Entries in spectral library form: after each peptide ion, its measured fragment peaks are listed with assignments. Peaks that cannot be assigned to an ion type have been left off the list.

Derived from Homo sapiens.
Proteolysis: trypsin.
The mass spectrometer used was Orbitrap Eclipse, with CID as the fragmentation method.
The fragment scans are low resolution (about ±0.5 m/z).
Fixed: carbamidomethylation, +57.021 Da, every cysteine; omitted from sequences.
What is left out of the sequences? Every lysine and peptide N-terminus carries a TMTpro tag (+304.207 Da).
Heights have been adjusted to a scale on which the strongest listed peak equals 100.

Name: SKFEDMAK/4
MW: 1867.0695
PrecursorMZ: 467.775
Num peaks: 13
261.79 6 y2(2+)
327.32 3 y3(2+)
434.30 2 y1-NH3
440.30 100 y5-H2O(2+)
449.62 14 y5(2+)
451.33 34 y1
452.29 5 y1 M+1
486.37 6 b3(2+)
522.37 14 y2
523.35 3 y2 M+1
550.85 6 b4(2+)
608.35 34 b5(2+)
673.93 31 b6(2+)
Match confidence: confident

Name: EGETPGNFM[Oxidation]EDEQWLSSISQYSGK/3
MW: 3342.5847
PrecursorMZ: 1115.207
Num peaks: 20
451.20 23 y1
508.38 23 y2
595.38 42 y3
721.40 59 b4
758.46 42 y4
759.31 15 y4 M+1
886.52 26 y5
973.56 91 y6
974.51 33 y6 M+1
976.98 19 b14-H2O(2+)
986.16 100 b14(2+)
1033.65 18 b15-H2O(2+)
1042.67 81 b15(2+)
1086.15 42 b16(2+)
1173.62 19 y8
1174.59 14 y8 M+1
1229.85 14 b19(2+)
1243.71 20 y9-NH3
1260.73 35 y9
1375.38 94 b21(2+)
Match confidence: confident

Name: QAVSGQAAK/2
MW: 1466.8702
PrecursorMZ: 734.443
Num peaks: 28
405.27 10 a1
433.27 43 b1
451.27 78 y1
452.27 13 y1 M+1
504.34 43 b2 or y2-H2O
522.37 35 y2
575.37 10 a3 or y3-H2O
593.40 30 y3
603.37 81 b3
604.33 13 b3 M+1
690.37 52 b4
691.41 11 b4 M+1
704.39 18 y4-NH3
725.71 49 p-H2O(2+)
747.32 9 b5
778.46 38 y5
779.51 9 y5 M+1
865.47 100 y6
866.47 29 y6 M+1
875.43 33 b6
876.40 9 b6 M+1
946.43 40 b7
947.40 11 b7 M+1
964.51 38 y7
965.48 10 y7 M+1
1017.50 49 b8
1035.57 65 y8
1036.57 19 y8 M+1
Match confidence: confident

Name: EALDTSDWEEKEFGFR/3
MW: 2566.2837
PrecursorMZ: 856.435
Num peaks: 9
508.34 15 y4-H2O
526.28 17 y4
608.98 14 y7(2+)
733.50 34 b4
766.48 100 y9(2+)
1021.43 27 b12(2+)
1036.52 45 b7
1037.57 13 b7 M+1
1216.60 10 y7
Match confidence: confident